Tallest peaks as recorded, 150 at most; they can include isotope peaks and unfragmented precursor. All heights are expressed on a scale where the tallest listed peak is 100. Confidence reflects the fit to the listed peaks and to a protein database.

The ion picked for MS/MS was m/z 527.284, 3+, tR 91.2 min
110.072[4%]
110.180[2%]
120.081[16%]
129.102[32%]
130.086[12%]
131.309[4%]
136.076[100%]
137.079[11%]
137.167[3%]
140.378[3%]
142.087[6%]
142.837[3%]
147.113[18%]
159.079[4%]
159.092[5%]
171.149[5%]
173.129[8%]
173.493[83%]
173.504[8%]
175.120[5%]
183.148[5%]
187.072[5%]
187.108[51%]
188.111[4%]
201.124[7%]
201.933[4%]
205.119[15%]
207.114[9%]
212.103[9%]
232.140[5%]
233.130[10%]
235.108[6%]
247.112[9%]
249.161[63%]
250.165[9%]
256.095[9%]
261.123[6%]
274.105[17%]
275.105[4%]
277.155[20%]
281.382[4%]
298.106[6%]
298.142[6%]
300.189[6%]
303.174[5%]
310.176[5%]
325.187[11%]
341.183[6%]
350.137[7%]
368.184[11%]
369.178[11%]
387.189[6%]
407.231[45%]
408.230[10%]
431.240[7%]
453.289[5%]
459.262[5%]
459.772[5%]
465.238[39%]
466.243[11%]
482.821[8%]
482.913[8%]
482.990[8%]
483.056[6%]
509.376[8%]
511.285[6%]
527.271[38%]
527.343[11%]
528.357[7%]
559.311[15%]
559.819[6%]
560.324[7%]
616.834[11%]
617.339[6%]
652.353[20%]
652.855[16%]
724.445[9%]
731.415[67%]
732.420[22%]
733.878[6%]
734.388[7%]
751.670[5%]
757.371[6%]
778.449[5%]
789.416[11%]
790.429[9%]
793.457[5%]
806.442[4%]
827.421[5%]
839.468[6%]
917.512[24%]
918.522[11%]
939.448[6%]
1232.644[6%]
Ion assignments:
129.102,y1-H2O
130.086,y1-NH3
136.076,imm Y
137.079,imm Y M+1
147.113,y1
159.079,int(AD-CO)
173.129,int(SL-CO)
187.072,int(AD)
201.124,int(SL)
207.114,int(YA-CO)
212.103,int(PN)
233.130,int(PY-CO)
235.108,int(YA)
249.161,a2
250.165,a2 M+1
256.095,int(ADS-H2O)
261.123,int(PY)
274.105,int(ADS)
275.105,int(ADS) M+1
277.155,b2
310.176,y2
325.187,int(PNI)
350.137,int(YAD)
387.189,int(ADSL)
407.231,y3
408.230,y3 M+1
459.262,y7++
465.238,b8-NH3++
511.285,int(LK[Carboxymethyl]PN)
559.311,y9++
616.834,y10++
617.339,y10++ M+1
652.353,y11++
652.855,y11++ M+1
731.415,y6
732.420,y6 M+1
733.878,y12++
790.429,p++
917.512,y7
918.522,y7 M+1
1232.644,y10
Candidate sequences:
  IYADSLK[Carboxymethyl]PNIPYK, probability 0.75

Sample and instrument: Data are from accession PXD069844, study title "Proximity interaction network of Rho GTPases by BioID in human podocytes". Organism of origin: Homo sapiens. Enzymatic digestion was performed using trypsin. Acquisition was done on Orbitrap Fusion.